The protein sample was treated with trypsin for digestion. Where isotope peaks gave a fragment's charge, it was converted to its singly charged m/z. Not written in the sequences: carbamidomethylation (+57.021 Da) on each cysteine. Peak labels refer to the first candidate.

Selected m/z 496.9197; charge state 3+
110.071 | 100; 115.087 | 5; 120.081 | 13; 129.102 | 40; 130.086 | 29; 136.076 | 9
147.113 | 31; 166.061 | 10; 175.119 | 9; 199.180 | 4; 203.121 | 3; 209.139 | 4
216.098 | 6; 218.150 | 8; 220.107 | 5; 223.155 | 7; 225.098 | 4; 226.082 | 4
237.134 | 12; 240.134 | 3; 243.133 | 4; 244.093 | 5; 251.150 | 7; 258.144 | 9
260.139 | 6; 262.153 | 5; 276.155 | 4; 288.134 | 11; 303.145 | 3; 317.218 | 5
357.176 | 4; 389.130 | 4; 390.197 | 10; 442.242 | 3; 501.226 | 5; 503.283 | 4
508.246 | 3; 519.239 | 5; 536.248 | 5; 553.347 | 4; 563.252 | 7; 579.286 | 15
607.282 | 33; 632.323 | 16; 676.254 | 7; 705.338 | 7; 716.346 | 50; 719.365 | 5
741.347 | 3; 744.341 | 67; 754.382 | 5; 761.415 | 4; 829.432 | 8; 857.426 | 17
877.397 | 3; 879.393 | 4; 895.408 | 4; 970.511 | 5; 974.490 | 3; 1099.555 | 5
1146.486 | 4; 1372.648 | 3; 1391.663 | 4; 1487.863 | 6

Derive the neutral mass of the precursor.
Take the m/z, subtract 1.00728, multiply what remains by 3, and you get 1487.737 Da.

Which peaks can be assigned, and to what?
147.113 y1 +K, 276.155 y2 +E, 390.197 y3 +N, 519.239 y4 +E, 632.323 y5 +L, 536.248 b4, 607.282 b5 +A, 744.341 b6 +H, 857.426 b7 +I, 970.511 b8 +L, 1099.555 b9 +E, 129.102 y1-18, 130.086 y1-17, 258.144 y2-18, 501.226 y4-18, 303.145 b2-17, 579.286 a5, 716.346 a6, 829.432 a7, 216.098 int(EN-28), 223.155 int(HI-28), 226.082 int(EN-18), 243.133 int(LE), 244.093 int(EN), 251.150 int(HI), 357.176 int(LEN), 110.071 imm. H, 136.076 imm. Y

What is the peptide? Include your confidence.
YRDTAHILENEK, confident

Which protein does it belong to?
Mini-chromosome maintenance complex-binding protein (SFRICE_000891, A0A2H1V9Y4, Spodoptera frugiperda), residues 89 to 100 (not unique: other genes encoding it, 2).

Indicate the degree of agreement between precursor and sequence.
Error in ppm: +0.3 (calculated m/z 496.9196).

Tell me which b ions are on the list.
b4, b5, b6, b7, b8 and b9.

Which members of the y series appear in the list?
y1, y2, y3, y4 and y5.